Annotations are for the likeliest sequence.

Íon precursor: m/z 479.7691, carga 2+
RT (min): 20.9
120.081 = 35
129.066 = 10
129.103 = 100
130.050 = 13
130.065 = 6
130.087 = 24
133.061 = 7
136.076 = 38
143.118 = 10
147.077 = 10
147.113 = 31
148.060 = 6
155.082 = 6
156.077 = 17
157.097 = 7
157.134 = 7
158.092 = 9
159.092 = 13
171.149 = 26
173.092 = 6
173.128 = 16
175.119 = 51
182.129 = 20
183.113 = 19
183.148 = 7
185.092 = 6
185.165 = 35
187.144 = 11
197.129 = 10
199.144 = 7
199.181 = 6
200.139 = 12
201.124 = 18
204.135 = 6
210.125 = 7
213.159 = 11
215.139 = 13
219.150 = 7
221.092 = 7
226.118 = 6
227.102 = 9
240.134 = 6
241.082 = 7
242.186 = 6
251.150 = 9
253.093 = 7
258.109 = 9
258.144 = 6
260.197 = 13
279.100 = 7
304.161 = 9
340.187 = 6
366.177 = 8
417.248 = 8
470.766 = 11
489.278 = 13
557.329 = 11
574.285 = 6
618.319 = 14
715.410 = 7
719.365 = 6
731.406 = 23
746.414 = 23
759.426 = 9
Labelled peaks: 175.119 [y1], 731.406 [y6], 618.319 [y5], 489.278 [y4], 200.139 [a2], 470.766 [precursor-H2O 2+], 158.092 [y1-NH3], 210.125 [b2-H2O]
What it could be:
#1 QVLENSLR (prob. 0.99)
Formula: C40H71N13O14 | Monoisotopic mass: 957.5243 Da | Explained intensity: 16% | Cleavages seen: 4 of 7 | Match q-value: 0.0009 | Residues the ladder does not order: Q1-V2, N5-L7

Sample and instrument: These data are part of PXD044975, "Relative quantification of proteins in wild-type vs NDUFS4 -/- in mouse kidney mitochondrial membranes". Sample source (organism): Mus musculus. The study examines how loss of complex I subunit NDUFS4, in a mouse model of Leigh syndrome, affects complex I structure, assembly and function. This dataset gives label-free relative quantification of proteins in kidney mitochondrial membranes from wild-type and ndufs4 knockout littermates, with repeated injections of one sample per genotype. Sample details: material: kidney mitochondrial membranes; genotype: Ndufs4 knockout (-/-); health: Leigh syndrome model; time: age 4-5 weeks. The protease here was trypsin. Acquisition: HCD on Q Exactive HF.